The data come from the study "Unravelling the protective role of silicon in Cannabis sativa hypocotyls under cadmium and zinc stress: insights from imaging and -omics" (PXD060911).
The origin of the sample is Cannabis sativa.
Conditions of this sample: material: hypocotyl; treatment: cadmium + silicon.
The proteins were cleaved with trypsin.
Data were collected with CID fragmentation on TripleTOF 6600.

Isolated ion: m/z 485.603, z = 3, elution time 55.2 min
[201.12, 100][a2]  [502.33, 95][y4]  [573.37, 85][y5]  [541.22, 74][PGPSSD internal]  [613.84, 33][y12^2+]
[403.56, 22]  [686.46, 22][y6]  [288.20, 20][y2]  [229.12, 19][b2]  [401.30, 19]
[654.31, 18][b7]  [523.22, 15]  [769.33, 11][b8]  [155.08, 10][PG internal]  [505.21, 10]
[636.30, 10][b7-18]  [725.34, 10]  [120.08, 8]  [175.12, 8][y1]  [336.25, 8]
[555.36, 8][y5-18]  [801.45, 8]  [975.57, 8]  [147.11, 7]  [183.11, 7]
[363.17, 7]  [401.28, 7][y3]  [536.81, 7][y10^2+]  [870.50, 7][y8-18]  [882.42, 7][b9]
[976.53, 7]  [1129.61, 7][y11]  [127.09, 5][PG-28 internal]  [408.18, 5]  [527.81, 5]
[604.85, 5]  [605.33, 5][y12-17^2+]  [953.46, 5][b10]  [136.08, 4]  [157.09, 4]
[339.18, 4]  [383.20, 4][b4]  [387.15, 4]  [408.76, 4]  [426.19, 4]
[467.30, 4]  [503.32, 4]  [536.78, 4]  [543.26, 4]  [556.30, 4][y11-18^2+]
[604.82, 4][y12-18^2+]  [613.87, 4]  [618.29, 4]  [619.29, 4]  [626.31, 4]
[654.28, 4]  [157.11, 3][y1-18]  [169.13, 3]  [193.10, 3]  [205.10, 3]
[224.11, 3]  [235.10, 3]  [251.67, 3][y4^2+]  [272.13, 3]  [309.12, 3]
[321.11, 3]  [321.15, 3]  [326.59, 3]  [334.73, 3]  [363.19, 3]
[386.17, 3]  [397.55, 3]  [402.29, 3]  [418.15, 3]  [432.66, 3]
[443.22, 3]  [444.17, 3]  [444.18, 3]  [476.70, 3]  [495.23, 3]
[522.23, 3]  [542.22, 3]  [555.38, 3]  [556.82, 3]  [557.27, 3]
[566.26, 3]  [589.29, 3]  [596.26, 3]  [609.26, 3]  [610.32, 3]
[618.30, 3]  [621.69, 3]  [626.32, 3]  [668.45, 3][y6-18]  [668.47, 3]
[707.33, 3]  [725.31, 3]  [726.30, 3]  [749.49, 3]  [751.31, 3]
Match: DLPGPSSDLATLIR [almost certain, 99%]
Chemical formula: C63H107N17O22
Monoisotopic mass: 1453.7777 Da
Matched intensity: 64%
Bond coverage: 10 of 13
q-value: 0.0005
From protein: Peroxidase (A0A803QJ77)
Residues: 136-149
Precursor neutral mass: 1453.787 Da